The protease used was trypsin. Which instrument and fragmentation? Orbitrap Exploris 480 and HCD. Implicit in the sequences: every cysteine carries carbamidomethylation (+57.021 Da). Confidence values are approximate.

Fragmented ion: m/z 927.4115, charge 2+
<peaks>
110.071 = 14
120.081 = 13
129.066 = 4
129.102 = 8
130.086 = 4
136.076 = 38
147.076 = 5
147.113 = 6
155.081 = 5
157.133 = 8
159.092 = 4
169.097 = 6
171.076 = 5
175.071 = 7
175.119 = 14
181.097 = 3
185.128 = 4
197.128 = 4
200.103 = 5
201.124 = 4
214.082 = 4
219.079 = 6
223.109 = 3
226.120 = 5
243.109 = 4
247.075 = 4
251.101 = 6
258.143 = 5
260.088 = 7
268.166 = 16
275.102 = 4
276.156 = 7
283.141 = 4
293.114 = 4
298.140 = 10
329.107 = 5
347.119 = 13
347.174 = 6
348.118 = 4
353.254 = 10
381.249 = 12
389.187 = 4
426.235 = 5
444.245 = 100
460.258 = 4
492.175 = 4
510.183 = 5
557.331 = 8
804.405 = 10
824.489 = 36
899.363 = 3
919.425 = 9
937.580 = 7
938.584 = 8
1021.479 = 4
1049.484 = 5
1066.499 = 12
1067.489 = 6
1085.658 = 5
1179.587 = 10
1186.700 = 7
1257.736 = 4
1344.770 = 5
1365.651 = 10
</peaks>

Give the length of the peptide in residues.
16 residues.

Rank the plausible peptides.
DMNQGELFDCALLGDR
P(correct): 99%

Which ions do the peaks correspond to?
* 175.119 = y1
* 120.081 = imm F
* 1066.499 = y9
* 1179.587 = y10
* 1365.651 = y12
* 804.405 = y7
* 919.425 = y8
* 219.079 = a2
* 1049.484 = y9-NH3
* 247.075 = b2
Likely co-fragmented peptide: SSGDYSATFLPGLIPAEK (2+), giving y1 147.113, b2 175.071, y2 276.156, b4 347.119, y4 444.245, b5 510.183, y5 557.331, y8 824.489, y9 937.580